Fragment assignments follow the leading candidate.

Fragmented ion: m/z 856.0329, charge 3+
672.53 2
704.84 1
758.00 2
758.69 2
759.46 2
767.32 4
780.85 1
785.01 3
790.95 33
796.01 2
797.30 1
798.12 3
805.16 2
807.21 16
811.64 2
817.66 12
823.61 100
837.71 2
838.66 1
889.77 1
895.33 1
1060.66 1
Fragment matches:
| m/z | ion |
|---|---|
| 672.53 | y6 |
| 1060.66 | y10 |
| 805.16 | b13-H3PO4 2+ |
| 823.61 | parent-H3PO4 3+ |
Best candidate: [+42.0106]-S[+79.9663]S[+79.9663]DDERDEKELSLTSPEVVTK 55%; alternatively [+42.0106]-S[+79.9663]SDDERDEKELS[+79.9663]LTSPEVVTK 10%; alternatively [+42.0106]-SS[+79.9663]DDERDEKELS[+79.9663]LTSPEVVTK 5%; alternatively [+42.0106]-SSDDERDEKELS[+79.9663]LTS[+79.9663]PEVVTK 5%

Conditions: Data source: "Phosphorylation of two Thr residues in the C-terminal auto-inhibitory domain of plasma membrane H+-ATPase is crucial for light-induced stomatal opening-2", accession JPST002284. The sample under study is from Arabidopsis thaliana. Conditions of this sample: material: guard cell protoplasts; extract: phosphopeptide enrichment (HAMMOC titania). Protease used: trypsin. The instrument in this experiment was LTQ Orbitrap. Fragments were measured at unit resolution, so match them within 0.5 m/z.